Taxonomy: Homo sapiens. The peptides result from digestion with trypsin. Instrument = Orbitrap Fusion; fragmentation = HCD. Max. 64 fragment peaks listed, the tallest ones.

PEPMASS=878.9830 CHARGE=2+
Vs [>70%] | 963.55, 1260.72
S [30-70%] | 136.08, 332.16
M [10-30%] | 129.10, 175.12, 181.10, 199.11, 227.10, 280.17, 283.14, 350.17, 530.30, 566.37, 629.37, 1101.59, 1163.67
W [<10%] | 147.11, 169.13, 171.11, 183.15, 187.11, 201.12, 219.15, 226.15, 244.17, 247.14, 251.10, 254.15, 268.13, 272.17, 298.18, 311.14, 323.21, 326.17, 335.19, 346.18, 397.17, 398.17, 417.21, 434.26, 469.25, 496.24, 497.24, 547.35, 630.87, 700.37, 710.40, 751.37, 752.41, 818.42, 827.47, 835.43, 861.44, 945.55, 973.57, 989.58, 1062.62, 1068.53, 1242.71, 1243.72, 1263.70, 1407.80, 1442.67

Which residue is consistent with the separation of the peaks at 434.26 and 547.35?
The residue matching the gap of 113.09 is leucine or isoleucine (L/I), residue mass 113.08.

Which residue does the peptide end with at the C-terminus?
K (lysine).

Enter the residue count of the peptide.
16 residues.

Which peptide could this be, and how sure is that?
VSYFPTVPGVYIVSTK [0.99]

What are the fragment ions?
129.10 → y1-H2O
136.08 → Imm-Y
147.11 → y1
171.11 → internal PT-CO
181.10 → internal PT-H2O
187.11 → b2
199.11 → internal PT
201.12 → internal TV
251.10 → internal SY
254.15 → internal VPG
280.17 → internal PTV-H2O
283.14 → internal YF-CO
298.18 → internal PTV
311.14 → internal YF
332.16 → b3-H2O
335.19 → y3
346.18 → internal FPT
350.17 → b3
398.17 → internal SYF
417.21 → internal PGVY
434.26 → y4
469.25 → a4
497.24 → b4
530.30 → internal PGVYI
547.35 → y5
629.37 → internal PGVYIV
630.87 → y12++
710.40 → y6
945.55 → y9-H2O
963.55 → y9
1062.62 → y10
1163.67 → y11
1242.71 → y12-H2O
1260.72 → y12
1407.80 → y13

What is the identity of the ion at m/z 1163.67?
The ion y11 gives the peak at m/z 1163.67; it corresponds to the last 11 residues (TVPGVYIVSTK), charge 1+.

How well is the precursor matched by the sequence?
m/z calculated: 878.9796. Resulting error: +3.8 ppm.

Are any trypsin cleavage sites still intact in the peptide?
There are none.